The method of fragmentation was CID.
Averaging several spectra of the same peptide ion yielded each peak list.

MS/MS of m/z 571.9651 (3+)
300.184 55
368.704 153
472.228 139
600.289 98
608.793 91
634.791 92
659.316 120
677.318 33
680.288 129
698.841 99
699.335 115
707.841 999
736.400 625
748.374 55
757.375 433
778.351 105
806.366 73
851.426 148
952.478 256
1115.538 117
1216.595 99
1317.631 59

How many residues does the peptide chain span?
A total of 15 residues.

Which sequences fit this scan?
TVVPTTYTDPQQHVK (high)

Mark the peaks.
300.184 is b3, 368.704 is y6^2+, 472.228 is y12^3+, 608.793 is y10^2+, 659.316 is y11^2+, 698.841 is y12-H2O^2+, 699.335 is y12-NH3^2+, 707.841 is y12^2+, 736.400 is y6, 748.374 is y13-H2O^2+, 757.375 is y13^2+, 851.426 is y7, 952.478 is y8, 1115.538 is y9, 1317.631 is y11